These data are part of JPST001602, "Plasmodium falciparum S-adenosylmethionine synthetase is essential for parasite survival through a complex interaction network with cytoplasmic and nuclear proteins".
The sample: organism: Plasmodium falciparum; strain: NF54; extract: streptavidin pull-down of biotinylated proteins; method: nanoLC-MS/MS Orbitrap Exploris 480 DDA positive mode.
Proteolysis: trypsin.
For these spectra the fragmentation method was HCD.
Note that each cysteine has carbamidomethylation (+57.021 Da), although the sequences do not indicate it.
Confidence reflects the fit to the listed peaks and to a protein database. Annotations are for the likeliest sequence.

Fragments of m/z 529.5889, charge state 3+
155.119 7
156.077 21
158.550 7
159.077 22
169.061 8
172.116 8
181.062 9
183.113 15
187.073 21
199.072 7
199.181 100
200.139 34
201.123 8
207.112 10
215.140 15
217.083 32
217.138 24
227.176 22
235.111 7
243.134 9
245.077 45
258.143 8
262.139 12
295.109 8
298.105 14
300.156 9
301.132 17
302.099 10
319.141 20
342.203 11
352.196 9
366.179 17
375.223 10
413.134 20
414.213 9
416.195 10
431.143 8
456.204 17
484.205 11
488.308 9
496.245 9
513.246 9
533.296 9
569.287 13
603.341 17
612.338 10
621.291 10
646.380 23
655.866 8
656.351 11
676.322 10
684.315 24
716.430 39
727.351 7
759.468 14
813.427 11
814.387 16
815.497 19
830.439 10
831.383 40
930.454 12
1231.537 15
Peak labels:
156.077,y1 +H
319.141,y2 +Y
456.204,y3 +H
569.287,y4 +L
684.315,y5 +D
831.383,y6 +F
416.195,y6^2
930.454,y7 +V
1231.537,y10 +GED
227.176,b2 +II
301.132,y2-18
199.181,a2
300.156,int IEG
302.099,int GED
366.179,int DLH
414.213,int LHY
431.143,int EGED
513.246,int FDLH
Likeliest peptide: IIEGEDVFDLHYH 99%
Modifications: none | Calculated mass: 1585.7413 Da | Precursor mass error: +2.3 ppm | Intensity explained: 37% | Backbone bonds with an ion: 9 of 12